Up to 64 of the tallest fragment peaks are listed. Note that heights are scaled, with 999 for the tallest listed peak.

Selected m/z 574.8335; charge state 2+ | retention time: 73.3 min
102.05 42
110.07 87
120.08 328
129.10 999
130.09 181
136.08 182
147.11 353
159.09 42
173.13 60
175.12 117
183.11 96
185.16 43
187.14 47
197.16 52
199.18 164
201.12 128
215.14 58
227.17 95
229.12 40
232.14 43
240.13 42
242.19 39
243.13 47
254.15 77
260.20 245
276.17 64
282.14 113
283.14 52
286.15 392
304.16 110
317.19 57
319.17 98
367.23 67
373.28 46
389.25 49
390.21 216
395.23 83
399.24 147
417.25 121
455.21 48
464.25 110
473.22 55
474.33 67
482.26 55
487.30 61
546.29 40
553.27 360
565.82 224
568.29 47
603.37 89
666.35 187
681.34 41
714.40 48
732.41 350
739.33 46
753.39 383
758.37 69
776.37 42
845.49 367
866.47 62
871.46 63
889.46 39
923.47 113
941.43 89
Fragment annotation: none
Candidate peptides: unknown
Measured neutral mass: 1147.652 Da

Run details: Organism: Homo sapiens. Experimental condition: material: cells; treatment: bait: FLAG-S-USP46; extract: tandem affinity purification (anti-FLAG then S-protein). For digestion, trypsin was used. Run on Q Exactive, fragmented with HCD.